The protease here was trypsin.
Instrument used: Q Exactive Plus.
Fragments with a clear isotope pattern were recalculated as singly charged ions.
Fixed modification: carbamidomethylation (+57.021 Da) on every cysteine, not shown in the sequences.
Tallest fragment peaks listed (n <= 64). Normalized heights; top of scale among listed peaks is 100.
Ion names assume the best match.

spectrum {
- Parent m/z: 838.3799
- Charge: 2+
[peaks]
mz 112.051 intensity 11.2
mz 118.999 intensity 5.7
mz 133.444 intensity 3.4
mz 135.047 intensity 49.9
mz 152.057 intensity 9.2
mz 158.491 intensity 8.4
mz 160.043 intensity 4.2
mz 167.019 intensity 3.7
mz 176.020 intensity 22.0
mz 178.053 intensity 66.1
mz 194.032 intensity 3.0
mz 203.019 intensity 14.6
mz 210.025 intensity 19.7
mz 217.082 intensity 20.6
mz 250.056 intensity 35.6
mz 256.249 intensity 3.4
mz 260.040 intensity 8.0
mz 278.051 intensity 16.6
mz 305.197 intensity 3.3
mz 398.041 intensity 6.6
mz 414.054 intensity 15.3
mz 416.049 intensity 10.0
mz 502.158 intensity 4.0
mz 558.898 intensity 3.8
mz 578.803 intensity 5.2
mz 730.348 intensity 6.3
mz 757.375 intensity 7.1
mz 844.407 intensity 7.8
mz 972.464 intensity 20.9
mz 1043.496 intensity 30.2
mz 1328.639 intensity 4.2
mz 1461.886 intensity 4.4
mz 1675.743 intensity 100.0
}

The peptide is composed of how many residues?
Number of residues: 15.

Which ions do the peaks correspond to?
1675.743 → precursor
1043.496 → y9
972.464 → y8
217.082 → b2
844.407 → y7
757.375 → y6
730.348 → y13(2+)
578.803 → y10(2+)
1328.639 → y12
502.158 → b5-18

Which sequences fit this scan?
SEMGDLAQSVSHMQR [confident]

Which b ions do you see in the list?
b2.

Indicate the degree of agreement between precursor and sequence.
Calculated m/z: 838.3800; error: -0.1 ppm.